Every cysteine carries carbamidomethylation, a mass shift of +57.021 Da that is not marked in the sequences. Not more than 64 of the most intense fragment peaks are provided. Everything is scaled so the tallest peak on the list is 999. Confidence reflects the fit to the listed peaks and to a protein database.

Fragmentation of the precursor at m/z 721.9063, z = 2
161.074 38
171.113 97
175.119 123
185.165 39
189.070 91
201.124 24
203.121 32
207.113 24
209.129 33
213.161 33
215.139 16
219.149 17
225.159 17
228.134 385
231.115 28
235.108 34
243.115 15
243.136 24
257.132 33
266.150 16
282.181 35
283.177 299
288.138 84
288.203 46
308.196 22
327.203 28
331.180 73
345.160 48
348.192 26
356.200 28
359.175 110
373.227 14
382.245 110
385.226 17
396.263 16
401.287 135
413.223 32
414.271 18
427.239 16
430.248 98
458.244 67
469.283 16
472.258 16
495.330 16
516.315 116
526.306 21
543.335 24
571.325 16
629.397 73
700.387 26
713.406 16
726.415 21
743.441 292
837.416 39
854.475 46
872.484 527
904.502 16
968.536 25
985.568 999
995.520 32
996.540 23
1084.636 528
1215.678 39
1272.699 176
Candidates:
1) GLGMVLENIDLIR [99%]
Modified residues: none
Elemental formula: C63H111N17O19S
Calculated monoisotopic mass: 1441.7963 Da
Error: +1.2 ppm
Explained intensity: 79%
Order taken from the database: G1-L2
Ions assigned:
| m/z | ion |
|---|---|
| 985.568 | y8 |
| 1084.636 | y9 |
| 872.484 | y7 |
| 228.134 | b3 |
| 743.441 | y6 |
| 1272.699 | y11 |
| 401.287 | y3 |
| 175.119 | y1 |
| 516.315 | y4 |
| 359.175 | b4 |
| 430.248 | a5 |
| 171.113 | b2 |
| 189.070 | internal GM |
| 288.138 | internal GMV |
| 629.397 | y5 |
| 331.180 | a4 |
| 458.244 | b5 |
| 288.203 | y2 |
| 854.475 | y7-H2O |
| 1215.678 | y10 |
| 185.165 | internal VL-CO |
| 161.074 | internal GM-CO |
| 213.161 | internal VL |
| 203.121 | internal MV-CO |
| 231.115 | internal MV |
| 968.536 | y8-NH3 |
| 243.136 | internal LE |
| 543.335 | a6 |
| 726.415 | y6-NH3 |
| 215.139 | internal LE-CO |
| 571.325 | b6 |

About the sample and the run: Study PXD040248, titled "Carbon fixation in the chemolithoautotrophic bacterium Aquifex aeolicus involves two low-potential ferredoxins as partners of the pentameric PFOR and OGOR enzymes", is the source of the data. Taxon: Aquifex aeolicus. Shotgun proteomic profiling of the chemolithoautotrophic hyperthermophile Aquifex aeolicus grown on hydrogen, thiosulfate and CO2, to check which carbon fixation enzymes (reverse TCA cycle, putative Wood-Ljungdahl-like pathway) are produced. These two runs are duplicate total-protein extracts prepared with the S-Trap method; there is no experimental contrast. Experimental condition: strain: VF5; material: cells; medium: SME mineral medium with thiosulfate under H2/CO2; time: late exponential phase; extract: total protein extract (5% SDS), S-Trap digestion. The protease used was trypsin. Recorded with HCD fragmentation (instrument: Q Exactive).